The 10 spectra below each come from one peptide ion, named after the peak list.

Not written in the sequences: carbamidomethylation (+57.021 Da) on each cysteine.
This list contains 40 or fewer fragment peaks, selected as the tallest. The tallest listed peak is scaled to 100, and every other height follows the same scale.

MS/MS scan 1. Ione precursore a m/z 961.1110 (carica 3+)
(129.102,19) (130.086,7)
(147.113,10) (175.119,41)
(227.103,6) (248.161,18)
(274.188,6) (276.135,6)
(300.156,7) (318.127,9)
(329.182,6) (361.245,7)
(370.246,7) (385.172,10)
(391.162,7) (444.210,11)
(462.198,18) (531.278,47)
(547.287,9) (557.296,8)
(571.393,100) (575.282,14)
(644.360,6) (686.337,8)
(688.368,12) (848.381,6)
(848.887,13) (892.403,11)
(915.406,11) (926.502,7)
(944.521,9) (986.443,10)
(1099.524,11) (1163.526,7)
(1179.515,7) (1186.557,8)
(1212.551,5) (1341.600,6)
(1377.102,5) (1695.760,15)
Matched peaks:
ion	m/z
y1	147.113
y2	248.161
y3	361.245
y13	1695.760
y13²⁺	848.381
y22²⁺	1341.600
y23²⁺	1377.102
b3	329.182
b4	444.210
b5	557.296
b6	686.337
b8	915.406
b9	986.443
b10	1099.524
b11	1186.557
b20²⁺	1179.515
y1-H2O	129.102
y1-NH3	130.086
internal-DAL	300.156
Candidate: KAEDIENDALSPEEQEECRNYLTK, probability 0.99
Modified residues: only the fixed ones
Calculated mass: 2880.3083 Da
Precursor mass error: +1.0 ppm
Observed mass: 2880.311 Da

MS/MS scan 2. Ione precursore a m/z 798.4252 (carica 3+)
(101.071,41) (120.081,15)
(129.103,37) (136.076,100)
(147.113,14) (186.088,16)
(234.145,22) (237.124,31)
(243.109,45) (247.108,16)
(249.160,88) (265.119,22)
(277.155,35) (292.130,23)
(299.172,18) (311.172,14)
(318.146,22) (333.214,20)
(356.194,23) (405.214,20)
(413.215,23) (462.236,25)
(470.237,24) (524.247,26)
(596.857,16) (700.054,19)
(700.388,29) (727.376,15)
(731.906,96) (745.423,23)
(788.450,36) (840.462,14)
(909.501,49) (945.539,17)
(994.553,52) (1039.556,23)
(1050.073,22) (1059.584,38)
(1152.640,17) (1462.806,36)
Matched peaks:
ion	m/z
y1	147.113
y4	470.237
y6	727.376
y7	840.462
y9	1039.556
y10	1152.640
y13	1462.806
y13²⁺	731.906
y14²⁺	788.450
y16²⁺	909.501
y18²⁺	994.553
b2	277.155
b3	405.214
b4	462.236
y1-H2O	129.103
y19-NH3²⁺	1050.073
a2	249.160
internal-QG	186.088
internal-NQ	243.109
internal-YQ	292.130
internal-QGI	299.172
internal-PNV	311.172
internal-INQ	356.194
internal-QGIN	413.215
internal-EKHE	524.247
imm. Q	101.071
imm. Y	136.076
Candidate: LYQGINQLPNVIQALEKHEGK via the M+1 peak, probability 0.90
Modified residues: none
Calculated mass: 2391.2910 Da
Protein's organism: Homo sapiens
Observed mass: 2392.254 Da (M+1 peak)

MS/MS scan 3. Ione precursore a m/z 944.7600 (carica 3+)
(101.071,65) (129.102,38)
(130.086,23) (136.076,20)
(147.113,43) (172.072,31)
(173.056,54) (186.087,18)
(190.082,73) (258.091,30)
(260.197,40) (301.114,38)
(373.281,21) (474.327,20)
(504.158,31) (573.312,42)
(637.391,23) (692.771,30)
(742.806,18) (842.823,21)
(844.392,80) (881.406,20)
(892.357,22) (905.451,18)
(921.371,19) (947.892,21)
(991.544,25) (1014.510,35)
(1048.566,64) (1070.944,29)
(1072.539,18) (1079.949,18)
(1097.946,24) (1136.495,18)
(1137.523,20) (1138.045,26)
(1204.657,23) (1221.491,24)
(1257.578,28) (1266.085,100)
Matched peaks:
ion	m/z
y1	147.113
y2	260.197
y3	373.281
y4	474.327
y5	637.391
y8	991.544
y9	1048.566
y11	1204.657
y18²⁺	1014.510
y22²⁺	1266.085
y22³⁺	844.392
b2	173.056
b3	301.114
b15²⁺	842.823
b16²⁺	892.357
b20²⁺	1097.946
y1-H2O	129.102
y1-NH3	130.086
y22-NH3²⁺	1257.578
b22-NH3²⁺	1221.491
internal-GQ	186.087
internal-PC	258.091
internal-PCMD	504.158
imm. Q	101.071
imm. Y	136.076
Candidate: DGQPCMDHDRQTGEGVGPQEYTLLK via the M+1 peak, probability 0.90
Modified residues: only the fixed ones
Calculated mass: 2830.2650 Da
Protein's organism: Homo sapiens
Observed mass: 2831.258 Da (M+1 peak)

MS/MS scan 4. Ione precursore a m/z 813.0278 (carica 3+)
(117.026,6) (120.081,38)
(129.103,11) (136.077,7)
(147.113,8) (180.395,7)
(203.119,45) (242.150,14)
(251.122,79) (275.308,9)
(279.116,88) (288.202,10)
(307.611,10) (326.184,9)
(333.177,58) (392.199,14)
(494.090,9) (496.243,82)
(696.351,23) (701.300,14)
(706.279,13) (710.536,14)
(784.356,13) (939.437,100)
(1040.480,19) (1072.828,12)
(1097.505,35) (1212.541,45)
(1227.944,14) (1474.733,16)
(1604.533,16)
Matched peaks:
ion	m/z
y1	147.113
y3	333.177
y4	496.243
y6	696.351
y9	939.437
y10	1040.480
y11	1097.505
y12	1212.541
b2	279.116
b3	392.199
y1-H2O	129.103
a2	251.122
internal-IQ	242.150
imm. F	120.081
imm. Y	136.077
Candidate: FMIQGGDFSNQN(deam)GTGGESIYGEK, probability 0.85
Modified residues: deamidation on N12
Calculated mass: 2436.0540 Da
Precursor mass error: +3.1 ppm
Protein's organism: Homo sapiens
Observed mass: 2436.062 Da

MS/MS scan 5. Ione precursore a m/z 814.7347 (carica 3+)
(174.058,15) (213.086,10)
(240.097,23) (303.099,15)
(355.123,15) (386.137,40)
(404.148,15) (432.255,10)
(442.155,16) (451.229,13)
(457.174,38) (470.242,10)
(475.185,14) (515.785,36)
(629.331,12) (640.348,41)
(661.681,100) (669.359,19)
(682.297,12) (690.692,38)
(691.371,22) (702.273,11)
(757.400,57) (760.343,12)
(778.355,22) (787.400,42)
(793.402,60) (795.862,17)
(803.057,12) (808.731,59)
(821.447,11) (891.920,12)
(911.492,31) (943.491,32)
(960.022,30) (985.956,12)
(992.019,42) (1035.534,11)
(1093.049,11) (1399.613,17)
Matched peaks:
ion	m/z
y4	432.255
y9²⁺	515.785
y14²⁺	757.400
y15²⁺	821.447
y17²⁺	943.491
y18²⁺	992.019
y19²⁺	1035.534
y19³⁺	690.692
y20²⁺	1093.049
y17-CH4SO²⁺	911.492
y18-CH4SO²⁺	960.022
b2-H2O	240.097
b3-H2O	355.123
b4-H2O	442.155
precursor-CH4SO³⁺	793.402
precursor-H2O³⁺	808.731
internal-PPM(ox)K	470.242
Candidate: EQDSPPM(ox)KPSALDAIREETGVR, probability 0.90
Modified residues: oxidation on M7
Calculated mass: 2441.1857 Da
Precursor mass error: -1.4 ppm
Protein's organism: Homo sapiens
Observed mass: 2441.182 Da

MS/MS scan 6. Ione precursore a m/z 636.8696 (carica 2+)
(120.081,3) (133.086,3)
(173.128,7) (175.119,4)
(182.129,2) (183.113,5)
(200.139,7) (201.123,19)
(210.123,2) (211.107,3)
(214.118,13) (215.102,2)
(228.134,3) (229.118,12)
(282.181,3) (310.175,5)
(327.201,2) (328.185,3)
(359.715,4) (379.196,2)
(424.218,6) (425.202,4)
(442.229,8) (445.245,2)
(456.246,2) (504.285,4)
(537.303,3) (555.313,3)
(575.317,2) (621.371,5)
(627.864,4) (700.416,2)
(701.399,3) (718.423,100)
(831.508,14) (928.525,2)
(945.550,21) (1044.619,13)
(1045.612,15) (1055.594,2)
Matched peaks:
ion	m/z
y1	175.119
y5	621.371
y6	718.423
y6²⁺	359.715
y7	831.508
y8	945.550
y9	1044.619
b2	229.118
b3	328.185
b4	442.229
b5	555.313
y6-H2O	700.416
y6-NH3	701.399
y8-NH3	928.525
b2-H2O	211.107
b3-H2O	310.175
b4-H2O	424.218
b4-NH3	425.202
b5-H2O	537.303
a2	201.123
precursor-H2O²⁺	627.864
internal-NI-CO	200.139
internal-VN	214.118
internal-NI	228.134
internal-VNI	327.201
internal-IPSF	445.245
imm. F	120.081
Candidate: Q(deam)VVNIPSFIVR, probability 0.99
Modified residues: deamidation on Q1
Calculated mass: 1271.7238 Da
Precursor mass error: +0.7 ppm
Protein's organism: Homo sapiens
Observed mass: 1271.725 Da

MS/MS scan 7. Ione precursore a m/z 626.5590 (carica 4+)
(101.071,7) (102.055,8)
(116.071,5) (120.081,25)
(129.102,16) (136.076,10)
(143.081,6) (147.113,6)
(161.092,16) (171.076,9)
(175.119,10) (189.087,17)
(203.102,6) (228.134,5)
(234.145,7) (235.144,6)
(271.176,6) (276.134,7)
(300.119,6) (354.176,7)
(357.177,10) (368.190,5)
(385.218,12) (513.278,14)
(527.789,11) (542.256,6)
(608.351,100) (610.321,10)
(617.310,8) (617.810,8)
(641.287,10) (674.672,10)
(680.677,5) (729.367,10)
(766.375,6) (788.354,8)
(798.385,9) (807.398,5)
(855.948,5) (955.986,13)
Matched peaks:
ion	m/z
y1	147.113
y2	234.145
y7	798.385
y9²⁺	527.789
y15²⁺	855.948
y17²⁺	955.986
y19³⁺	729.367
b2	189.087
y1-H2O	129.102
b2-H2O	171.076
b3-H2O	300.119
a2	161.092
internal-EVQ	357.177
imm. Q	101.071
imm. E	102.055
imm. F	120.081
Candidate: TSEFQAEVQKDADKKGCSFLSK, probability 0.90
Modified residues: only the fixed ones
Calculated mass: 2502.2061 Da
Precursor mass error: +0.3 ppm
Protein's organism: Homo sapiens
Observed mass: 2502.207 Da

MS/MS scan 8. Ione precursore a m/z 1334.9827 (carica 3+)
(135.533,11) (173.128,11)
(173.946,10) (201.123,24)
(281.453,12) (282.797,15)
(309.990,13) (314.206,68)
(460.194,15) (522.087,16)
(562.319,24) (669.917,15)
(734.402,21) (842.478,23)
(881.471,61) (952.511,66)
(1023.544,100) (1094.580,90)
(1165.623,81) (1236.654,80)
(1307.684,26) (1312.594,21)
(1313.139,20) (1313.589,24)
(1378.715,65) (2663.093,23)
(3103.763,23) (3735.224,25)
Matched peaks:
ion	m/z
y5	562.319
y7	734.402
y8	881.471
y9	952.511
y10	1023.544
y11	1094.580
y12	1165.623
y13	1236.654
y14	1307.684
y15	1378.715
b2	201.123
b3	314.206
b25²⁺	1312.594
a2	173.128
Candidate: TVLVTTNLAPHGGDLTEDNMETENAAAAAAAAFTASSQLK via the M+1 peak, probability 0.90
Modified residues: none
Calculated mass: 4000.9324 Da
Protein's organism: Homo sapiens
Observed mass: 4001.926 Da (M+1 peak)

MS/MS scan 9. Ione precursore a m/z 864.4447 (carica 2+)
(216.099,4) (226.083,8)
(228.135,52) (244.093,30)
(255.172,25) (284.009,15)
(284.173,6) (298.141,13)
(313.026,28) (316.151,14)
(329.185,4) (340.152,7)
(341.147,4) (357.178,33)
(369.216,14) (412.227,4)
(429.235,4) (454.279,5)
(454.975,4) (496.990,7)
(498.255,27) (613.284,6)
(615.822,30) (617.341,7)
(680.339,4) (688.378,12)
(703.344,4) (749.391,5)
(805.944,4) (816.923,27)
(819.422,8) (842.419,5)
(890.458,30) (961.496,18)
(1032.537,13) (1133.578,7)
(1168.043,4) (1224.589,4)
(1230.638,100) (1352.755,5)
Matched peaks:
ion	m/z
y2	284.173
y4	454.279
y5	617.341
y6	688.378
y7	819.422
y8	890.458
y9	961.496
y10	1032.537
y11	1133.578
y12	1230.638
y12²⁺	615.822
y13²⁺	680.339
b2	255.172
b3	369.216
b4	498.255
b7-H2O	749.391
internal-NE-CO	216.099
internal-NE-H2O	226.083
internal-IN	228.135
internal-NE	244.093
internal-NEP	341.147
internal-INE	357.178
Candidate: (ac)-VINEPTAAAMAYGLHK, probability 0.99
Modified residues: acetylation on the N-terminus
Calculated mass: 1726.8712 Da
Precursor mass error: +2.1 ppm
Protein's organism: Homo sapiens
Observed mass: 1726.875 Da

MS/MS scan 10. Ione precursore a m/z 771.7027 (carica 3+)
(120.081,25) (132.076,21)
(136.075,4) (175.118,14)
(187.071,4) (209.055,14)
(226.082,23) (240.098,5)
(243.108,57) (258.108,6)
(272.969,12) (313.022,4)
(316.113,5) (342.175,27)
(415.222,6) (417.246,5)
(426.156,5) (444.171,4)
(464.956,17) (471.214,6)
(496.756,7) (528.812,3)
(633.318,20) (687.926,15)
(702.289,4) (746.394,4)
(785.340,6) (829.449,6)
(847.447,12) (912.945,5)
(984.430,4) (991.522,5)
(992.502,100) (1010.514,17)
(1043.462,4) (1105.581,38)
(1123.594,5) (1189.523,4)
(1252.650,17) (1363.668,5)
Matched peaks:
ion	m/z
y1	175.118
y3	417.246
y5	633.318
y6	746.394
y7	847.447
y8	1010.514
y9	1123.594
b2	243.108
b3	342.175
b4	471.214
b7	785.340
y7-H2O²⁺	415.222
y8-H2O	992.502
y8-H2O²⁺	496.756
y9-H2O	1105.581
y10-H2O	1252.650
b2-NH3	226.082
internal-GE	187.071
internal-EQ-H2O	240.098
internal-EQ	258.108
internal-GEE	316.113
internal-EQGE	444.171
imm. F	120.081
imm. Y	136.075
Candidate: NQVEQGEEQFLYTLTDLER via the M+1 peak, probability 0.90
Modified residues: none
Calculated mass: 2311.0968 Da
Protein's organism: Homo sapiens
Observed mass: 2312.086 Da (M+1 peak)

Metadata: Sample: Homo sapiens. Enzyme: trypsin. The experiment used HCD for fragmentation.